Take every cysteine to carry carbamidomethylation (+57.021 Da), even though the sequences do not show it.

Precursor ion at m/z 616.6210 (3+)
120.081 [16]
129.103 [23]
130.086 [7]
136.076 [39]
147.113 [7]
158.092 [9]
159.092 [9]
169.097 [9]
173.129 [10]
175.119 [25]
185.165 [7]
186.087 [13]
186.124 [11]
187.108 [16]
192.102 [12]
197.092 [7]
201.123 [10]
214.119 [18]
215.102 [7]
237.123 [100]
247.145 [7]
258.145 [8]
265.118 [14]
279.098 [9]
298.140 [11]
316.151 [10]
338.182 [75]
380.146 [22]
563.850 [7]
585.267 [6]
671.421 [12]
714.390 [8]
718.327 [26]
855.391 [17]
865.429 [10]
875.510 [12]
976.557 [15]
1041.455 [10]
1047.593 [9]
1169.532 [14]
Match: TYDVTVGAWHGAHDYR
Certainty: 99%
Theoretical neutral mass: 1846.8387 Da
Mass error: +1.3 ppm
Intensity explained: 67%
Bond coverage: 7 of 15
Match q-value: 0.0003
Precursor neutral mass: 1846.841 Da
Order taken from the database: T1-Y2, V4-V6, G7-W9, G11-D14
Peaks accounted for: a2 at 237.123, y2 at 338.182, imm Y at 136.076, y6 at 718.327, y1 at 175.119, b3 at 380.146, y7 at 855.391, internal DV-CO at 187.108, y10 at 1169.532, b2 at 265.118, internal DVT-H2O at 298.140, internal VT-CO at 173.129, internal VT at 201.123, internal DVT at 316.151, internal YD at 279.098, y1-NH3 at 158.092, imm W at 159.092, internal TVG at 258.145, internal DV at 215.102, y10++ at 585.267

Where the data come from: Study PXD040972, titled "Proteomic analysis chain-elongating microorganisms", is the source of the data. Sample conditions: organism: Clostridium kluyveri-dominated enrichment culture; material: cell pellet; medium: mineral medium. The proteins were cleaved with trypsin. Fragmentation was carried out by HCD, with Q Exactive as the instrument.